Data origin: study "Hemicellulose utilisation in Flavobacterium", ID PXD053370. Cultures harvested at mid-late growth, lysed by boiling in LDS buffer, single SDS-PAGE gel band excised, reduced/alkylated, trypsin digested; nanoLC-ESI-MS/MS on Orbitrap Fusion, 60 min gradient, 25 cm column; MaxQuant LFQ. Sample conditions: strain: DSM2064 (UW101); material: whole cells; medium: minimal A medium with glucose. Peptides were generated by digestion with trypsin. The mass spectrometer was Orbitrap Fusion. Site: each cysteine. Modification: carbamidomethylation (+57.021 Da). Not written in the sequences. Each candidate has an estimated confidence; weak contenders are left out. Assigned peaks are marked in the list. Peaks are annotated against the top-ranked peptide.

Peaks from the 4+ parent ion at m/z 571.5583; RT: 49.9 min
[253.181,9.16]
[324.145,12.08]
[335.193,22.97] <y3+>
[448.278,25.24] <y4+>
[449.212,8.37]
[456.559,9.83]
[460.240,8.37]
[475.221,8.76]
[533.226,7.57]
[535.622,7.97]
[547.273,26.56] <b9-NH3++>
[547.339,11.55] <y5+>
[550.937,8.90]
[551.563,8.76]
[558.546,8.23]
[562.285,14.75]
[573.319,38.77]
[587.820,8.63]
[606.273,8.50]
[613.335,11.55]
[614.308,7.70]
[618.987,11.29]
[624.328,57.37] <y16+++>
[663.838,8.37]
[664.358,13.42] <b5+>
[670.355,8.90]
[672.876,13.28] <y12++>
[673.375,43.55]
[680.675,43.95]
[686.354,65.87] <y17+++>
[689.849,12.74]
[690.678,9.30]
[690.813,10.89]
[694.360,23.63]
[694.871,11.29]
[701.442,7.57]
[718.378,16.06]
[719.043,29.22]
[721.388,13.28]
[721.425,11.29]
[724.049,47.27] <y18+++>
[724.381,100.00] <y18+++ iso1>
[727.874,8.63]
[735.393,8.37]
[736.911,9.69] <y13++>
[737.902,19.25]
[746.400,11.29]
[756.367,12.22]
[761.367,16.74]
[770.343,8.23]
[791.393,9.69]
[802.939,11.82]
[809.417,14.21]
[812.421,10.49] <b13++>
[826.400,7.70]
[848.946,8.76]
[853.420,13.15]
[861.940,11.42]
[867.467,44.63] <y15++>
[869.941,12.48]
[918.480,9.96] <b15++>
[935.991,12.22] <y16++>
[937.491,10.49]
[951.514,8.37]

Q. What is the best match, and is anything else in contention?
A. ILWHNFQGNLRDEIVISTK, probability 99%

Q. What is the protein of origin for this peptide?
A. Aldo/keto reductase (NU08_0124, A0A444W456, Flavobacterium anhuiense), residues 68 to 86 (shared; other genes: 1).

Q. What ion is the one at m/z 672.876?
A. Peak at m/z 672.876, assigned y12++: the last 12 residues (GNLRDEIVISTK), charge 2+.

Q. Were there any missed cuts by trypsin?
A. Missed after R11; count 1.

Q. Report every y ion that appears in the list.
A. y3, y4, y5, y12, y13, y15, y16, y17 and y18.